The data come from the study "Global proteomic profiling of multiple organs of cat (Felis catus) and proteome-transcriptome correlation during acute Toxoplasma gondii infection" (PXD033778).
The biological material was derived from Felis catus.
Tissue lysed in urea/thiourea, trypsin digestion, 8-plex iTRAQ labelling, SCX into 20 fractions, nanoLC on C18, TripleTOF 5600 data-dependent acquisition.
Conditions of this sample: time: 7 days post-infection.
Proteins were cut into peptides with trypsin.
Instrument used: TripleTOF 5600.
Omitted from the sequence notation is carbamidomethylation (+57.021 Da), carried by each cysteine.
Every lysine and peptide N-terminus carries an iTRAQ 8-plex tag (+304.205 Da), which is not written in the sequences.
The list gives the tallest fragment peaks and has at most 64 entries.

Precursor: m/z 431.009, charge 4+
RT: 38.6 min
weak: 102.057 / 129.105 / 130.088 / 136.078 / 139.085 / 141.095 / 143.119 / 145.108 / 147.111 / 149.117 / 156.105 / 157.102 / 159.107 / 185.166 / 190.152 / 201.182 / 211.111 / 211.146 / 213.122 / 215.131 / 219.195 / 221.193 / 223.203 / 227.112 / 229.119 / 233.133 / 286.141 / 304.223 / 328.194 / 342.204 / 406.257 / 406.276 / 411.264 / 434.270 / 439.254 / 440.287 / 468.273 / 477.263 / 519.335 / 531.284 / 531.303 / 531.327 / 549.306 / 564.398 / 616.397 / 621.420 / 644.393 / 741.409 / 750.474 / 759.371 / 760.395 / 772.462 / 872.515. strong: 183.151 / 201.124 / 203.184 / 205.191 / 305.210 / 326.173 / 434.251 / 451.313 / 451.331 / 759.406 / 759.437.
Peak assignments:
m/z 305.210: whole tag
m/z 406.257: a1
m/z 434.251: b1
m/z 439.254: PIDI internal
m/z 451.313: y1
m/z 531.303: b2
m/z 564.398: y2
m/z 616.397: a3
m/z 621.420: y3
m/z 644.393: b3
m/z 741.409: b4-18
m/z 750.474: y4
m/z 759.406: b4
m/z 872.515: b5
Possible peptides:
  EPIDIVEGIK	very high, 99%
Formula: C64[13C]14H133N17[15N]2O23; Calculated monoisotopic mass: 1720.0232 Da; Backbone bonds with an ion: 9 of 9; Taxon: Felis catus; Order not shown by the fragments: none